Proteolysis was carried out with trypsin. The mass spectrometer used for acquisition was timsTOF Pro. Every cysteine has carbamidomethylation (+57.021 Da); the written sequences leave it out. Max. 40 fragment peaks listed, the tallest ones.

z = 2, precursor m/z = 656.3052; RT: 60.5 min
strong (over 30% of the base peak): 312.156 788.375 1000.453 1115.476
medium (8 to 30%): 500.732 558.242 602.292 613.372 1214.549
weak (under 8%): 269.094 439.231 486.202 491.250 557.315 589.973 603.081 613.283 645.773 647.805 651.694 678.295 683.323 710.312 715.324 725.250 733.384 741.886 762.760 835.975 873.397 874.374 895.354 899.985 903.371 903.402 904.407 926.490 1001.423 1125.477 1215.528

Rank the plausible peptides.
PVDPDWYYTR 0.99

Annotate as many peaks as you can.
439.231 (y3), 602.292 (y4), 788.375 (y5), 903.402 (y6), 1000.453 (y7), 500.732 (y7^2+), 1115.476 (y8), 558.242 (y8^2+), 1214.549 (y9), 312.156 (b3), 710.312 (b6)

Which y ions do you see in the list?
y3, y4, y5, y6, y7, y8 and y9.